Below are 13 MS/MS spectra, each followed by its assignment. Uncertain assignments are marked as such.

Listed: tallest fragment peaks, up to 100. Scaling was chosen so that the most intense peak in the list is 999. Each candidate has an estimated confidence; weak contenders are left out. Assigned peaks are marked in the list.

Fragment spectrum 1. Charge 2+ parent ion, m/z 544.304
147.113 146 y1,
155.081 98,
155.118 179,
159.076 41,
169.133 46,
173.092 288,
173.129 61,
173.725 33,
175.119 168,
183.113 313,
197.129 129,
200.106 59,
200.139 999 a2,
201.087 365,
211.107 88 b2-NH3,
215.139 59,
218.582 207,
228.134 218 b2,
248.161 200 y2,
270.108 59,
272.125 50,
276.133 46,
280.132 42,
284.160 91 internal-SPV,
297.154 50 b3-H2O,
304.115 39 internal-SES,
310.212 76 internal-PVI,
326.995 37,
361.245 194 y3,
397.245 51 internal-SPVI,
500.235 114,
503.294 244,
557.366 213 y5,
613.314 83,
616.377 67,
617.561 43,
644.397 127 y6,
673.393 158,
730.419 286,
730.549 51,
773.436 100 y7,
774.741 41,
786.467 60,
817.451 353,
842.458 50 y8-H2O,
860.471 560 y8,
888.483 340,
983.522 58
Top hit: NLSESPVITK
Probability: 0.99
Modifications: none | Molecular formula: C47H82N12O17

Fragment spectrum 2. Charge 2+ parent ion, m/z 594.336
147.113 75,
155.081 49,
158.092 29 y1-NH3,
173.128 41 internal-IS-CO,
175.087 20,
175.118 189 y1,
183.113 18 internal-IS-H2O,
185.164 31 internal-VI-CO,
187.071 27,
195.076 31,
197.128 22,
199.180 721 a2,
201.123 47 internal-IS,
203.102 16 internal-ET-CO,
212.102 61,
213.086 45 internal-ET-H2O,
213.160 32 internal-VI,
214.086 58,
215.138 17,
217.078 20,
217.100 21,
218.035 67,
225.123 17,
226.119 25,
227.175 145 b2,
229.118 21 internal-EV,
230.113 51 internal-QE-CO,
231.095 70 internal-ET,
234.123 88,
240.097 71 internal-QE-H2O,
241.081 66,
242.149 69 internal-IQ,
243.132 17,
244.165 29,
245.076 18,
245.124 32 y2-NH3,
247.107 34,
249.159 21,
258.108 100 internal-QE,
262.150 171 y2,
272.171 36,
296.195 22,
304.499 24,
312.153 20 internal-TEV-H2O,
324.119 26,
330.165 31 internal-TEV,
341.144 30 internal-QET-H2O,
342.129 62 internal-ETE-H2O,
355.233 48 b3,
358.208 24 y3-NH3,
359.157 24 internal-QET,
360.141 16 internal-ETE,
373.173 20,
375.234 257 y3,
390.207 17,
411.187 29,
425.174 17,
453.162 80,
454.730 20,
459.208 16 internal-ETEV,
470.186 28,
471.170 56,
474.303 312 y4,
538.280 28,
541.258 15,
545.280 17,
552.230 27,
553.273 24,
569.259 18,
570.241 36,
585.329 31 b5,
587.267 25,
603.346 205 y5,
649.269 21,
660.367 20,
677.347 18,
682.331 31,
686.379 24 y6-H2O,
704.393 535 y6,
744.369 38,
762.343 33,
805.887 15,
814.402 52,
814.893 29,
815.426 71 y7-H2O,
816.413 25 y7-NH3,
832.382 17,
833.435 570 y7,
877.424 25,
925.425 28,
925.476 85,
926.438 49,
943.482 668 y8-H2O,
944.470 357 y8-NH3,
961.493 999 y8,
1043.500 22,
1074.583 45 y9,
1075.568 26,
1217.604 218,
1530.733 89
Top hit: LIQETEVISR
Probability: 0.99
Modifications: none | Molecular formula: C51H90N14O18

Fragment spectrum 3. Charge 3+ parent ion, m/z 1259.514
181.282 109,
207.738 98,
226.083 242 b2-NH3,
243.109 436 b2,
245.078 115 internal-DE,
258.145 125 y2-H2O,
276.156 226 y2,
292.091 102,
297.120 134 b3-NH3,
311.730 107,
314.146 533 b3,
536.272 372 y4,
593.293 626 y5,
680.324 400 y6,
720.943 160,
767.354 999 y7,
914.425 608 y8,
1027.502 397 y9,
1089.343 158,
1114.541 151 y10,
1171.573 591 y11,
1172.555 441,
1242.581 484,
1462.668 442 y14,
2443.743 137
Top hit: NQAADDDDEDLNDTNYDEFNGYAGSLFSSGPYEK
Probability: 0.90
Modifications: none | Molecular formula: C160H222N40O67

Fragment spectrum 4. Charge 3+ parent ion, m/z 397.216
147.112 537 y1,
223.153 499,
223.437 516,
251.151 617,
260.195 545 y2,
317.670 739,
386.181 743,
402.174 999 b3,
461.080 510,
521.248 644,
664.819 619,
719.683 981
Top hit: QSWKDERLK
Probability: 0.90
Modifications: none | Molecular formula: C52H84N16O16

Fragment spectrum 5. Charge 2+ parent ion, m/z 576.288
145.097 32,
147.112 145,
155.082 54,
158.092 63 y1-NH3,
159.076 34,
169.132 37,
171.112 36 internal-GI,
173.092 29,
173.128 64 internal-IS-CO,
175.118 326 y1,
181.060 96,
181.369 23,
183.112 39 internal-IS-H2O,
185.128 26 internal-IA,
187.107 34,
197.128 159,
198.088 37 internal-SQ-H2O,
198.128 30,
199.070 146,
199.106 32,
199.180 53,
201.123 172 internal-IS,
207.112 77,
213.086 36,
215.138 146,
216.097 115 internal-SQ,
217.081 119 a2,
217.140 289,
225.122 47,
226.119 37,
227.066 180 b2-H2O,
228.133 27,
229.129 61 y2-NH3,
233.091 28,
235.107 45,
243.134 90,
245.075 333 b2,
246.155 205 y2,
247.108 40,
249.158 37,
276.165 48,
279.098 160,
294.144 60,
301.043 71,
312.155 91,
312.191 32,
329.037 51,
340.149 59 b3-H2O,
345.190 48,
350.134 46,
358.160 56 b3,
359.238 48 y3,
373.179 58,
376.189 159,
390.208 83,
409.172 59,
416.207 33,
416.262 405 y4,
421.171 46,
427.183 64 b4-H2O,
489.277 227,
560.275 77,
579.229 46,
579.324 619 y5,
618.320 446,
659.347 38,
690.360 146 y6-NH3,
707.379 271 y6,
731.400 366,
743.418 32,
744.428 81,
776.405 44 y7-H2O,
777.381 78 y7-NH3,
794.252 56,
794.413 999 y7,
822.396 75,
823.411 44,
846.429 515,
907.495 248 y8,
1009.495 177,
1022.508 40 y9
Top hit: EDISQYGIAR
Probability: 0.99
Modifications: none | Molecular formula: C49H78N14O18

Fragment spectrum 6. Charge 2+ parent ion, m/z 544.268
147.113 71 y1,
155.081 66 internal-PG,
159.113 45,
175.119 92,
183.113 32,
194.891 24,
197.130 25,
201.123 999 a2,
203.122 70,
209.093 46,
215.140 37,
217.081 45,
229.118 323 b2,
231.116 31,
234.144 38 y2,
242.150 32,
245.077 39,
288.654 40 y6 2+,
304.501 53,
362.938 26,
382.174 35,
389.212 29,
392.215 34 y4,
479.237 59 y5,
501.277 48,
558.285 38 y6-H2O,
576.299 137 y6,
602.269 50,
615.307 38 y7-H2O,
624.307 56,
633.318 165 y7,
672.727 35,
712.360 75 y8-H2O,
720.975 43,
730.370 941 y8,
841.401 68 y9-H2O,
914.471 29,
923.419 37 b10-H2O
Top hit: DLEPGPSGTSK
Probability: 0.99
Modifications: none | Molecular formula: C45H74N12O19

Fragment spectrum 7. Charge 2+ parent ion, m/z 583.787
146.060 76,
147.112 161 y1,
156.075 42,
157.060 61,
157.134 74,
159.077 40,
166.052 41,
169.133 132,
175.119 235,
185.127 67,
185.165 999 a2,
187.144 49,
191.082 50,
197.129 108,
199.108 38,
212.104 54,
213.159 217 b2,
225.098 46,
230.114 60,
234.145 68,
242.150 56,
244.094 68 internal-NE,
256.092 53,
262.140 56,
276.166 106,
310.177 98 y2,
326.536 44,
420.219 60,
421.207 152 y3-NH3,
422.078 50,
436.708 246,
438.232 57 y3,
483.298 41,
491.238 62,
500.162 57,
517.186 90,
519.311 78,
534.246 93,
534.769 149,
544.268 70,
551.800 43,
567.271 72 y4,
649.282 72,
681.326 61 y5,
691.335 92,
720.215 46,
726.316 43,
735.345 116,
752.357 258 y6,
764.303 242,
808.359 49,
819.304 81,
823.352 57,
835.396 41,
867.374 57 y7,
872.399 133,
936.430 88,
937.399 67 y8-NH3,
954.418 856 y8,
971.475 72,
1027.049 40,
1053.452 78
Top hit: LVSDANEQYK
Probability: 0.99
Modifications: none | Molecular formula: C50H79N13O19

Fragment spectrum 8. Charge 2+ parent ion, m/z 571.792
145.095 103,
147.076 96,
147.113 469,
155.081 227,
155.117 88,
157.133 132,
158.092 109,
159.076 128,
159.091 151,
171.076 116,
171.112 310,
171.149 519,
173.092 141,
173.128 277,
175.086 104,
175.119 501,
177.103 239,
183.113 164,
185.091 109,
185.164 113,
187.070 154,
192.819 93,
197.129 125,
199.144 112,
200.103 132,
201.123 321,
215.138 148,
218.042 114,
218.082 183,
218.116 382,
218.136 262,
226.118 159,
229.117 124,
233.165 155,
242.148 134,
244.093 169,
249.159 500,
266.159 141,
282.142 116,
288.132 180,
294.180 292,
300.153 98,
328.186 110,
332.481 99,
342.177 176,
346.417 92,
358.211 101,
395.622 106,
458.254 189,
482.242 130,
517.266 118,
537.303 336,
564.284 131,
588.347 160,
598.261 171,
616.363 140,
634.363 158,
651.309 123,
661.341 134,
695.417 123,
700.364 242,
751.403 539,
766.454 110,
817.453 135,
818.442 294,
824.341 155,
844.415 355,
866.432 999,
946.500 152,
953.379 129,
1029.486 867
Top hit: unknown

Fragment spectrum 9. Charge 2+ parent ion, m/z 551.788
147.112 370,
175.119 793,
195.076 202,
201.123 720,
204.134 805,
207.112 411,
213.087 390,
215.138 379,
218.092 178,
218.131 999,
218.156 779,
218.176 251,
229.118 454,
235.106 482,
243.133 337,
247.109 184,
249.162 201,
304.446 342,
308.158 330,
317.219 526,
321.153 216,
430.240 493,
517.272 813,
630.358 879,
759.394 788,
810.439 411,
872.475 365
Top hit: unassigned

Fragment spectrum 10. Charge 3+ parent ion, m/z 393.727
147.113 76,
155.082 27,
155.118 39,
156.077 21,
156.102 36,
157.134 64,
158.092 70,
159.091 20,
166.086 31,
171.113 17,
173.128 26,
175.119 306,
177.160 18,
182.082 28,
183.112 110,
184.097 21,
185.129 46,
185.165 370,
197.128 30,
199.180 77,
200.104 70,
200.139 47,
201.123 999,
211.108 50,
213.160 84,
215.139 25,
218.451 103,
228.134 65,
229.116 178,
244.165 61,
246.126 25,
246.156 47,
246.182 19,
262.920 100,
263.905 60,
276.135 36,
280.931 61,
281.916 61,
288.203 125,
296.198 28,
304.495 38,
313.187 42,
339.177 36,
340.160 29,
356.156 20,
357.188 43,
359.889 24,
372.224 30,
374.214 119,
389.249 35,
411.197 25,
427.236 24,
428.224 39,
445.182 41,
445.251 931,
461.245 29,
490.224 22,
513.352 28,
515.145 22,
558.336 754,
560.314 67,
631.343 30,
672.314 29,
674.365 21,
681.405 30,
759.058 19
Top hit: none found

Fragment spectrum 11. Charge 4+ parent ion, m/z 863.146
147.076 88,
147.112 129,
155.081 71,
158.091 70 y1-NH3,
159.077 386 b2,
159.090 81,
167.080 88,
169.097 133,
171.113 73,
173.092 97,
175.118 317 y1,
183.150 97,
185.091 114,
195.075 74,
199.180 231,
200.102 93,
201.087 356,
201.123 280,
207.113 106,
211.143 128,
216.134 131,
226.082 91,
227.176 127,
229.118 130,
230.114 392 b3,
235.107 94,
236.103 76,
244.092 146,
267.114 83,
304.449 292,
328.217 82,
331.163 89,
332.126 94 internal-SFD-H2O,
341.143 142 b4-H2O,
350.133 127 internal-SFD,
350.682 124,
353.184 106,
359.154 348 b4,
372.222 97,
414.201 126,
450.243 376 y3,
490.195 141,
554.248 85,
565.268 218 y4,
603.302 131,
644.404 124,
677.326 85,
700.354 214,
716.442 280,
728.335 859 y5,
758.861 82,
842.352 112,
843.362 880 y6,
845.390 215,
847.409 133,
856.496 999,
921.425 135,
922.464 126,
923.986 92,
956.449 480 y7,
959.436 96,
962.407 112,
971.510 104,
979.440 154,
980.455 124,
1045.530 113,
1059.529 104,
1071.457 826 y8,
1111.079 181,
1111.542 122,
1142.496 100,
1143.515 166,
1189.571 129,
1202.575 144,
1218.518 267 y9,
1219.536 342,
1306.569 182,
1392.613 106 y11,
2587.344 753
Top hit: SAAEM(+15.99)YGSVTEHPSPSPLLSSSFDLDYDFQR
Probability: 0.70
Alternative assignments: SAAEMYGSVTEH(+15.99)PSPSPLLSSSFDLDYDFQR (prob. 0.10); none of these (prob. 0.20)

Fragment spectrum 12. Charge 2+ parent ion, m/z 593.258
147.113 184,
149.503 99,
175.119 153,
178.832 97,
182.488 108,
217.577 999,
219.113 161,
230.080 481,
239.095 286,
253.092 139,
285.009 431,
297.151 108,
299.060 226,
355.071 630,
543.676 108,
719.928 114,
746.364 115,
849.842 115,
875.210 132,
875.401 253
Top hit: no reliable match

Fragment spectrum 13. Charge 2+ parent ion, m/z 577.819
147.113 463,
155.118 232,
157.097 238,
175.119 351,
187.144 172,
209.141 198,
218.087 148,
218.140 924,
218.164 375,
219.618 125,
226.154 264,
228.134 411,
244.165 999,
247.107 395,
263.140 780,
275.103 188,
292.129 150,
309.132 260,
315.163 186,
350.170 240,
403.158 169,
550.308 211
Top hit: no confident match

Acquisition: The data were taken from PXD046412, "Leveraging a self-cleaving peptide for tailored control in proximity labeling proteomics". Organism of origin: Homo sapiens. The study tests a T2A self-cleaving peptide and a non-cleavable mutant as matched controls for TurboID proximity labeling, so that the protein of interest is present in both experimental and control setups. It is applied to find interactors of the glucocorticoid receptor and the SARS-CoV-2 nucleocapsid and NSP7 proteins in doxycycline-inducible human cells. Digestion: trypsin. Instrument | Q Exactive HF. Where isotope peaks gave a fragment's charge, it was converted to its singly charged m/z.